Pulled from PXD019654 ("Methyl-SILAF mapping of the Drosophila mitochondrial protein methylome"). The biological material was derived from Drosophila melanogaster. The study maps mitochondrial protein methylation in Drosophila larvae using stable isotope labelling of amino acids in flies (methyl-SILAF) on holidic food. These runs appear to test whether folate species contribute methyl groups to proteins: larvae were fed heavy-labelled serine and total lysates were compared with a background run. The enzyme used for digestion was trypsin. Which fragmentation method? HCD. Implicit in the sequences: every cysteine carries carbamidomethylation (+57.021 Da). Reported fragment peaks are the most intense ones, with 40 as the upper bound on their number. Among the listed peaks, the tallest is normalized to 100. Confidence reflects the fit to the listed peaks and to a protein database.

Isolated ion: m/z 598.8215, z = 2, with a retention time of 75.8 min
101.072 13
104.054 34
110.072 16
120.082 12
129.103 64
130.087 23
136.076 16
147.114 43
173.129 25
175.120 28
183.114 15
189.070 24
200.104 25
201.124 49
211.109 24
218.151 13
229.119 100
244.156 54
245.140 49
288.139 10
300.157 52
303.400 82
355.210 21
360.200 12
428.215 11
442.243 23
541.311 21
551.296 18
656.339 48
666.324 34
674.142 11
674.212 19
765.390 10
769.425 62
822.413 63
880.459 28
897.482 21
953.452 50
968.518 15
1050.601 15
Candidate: (+27.99)-TVAQLDVSHAK
Certainty: highly likely
PTMs: formylation on the N-terminus; Elemental formula: C51H85N15O18; Mass error: +7.3 ppm; Intensity explained: 54%; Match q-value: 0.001; Source protein: Isochorismatase domain-containing protein 1 (Dmel\CG3663, Q9W127); Position in protein: 65-75; Taxon: Drosophila melanogaster; Neutral mass: 1195.628 Da; Residues whose order the peaks leave open: T1-V2
Annotation: Q immonium at 101.072, H immonium at 110.072, y1-H2O at 129.103, y1-NH3 at 130.087, y1 at 147.114, AQ internal at 200.104, a2 at 201.124, b2-H2O at 211.109, y2 at 218.151, b2 at 229.119, b3 at 300.157, y3 at 355.210, b4 at 428.215, y4 at 442.243, y5 at 541.311, y6 at 656.339, y7 at 769.425, y8-NH3 at 880.459, y8 at 897.482, y9 at 968.518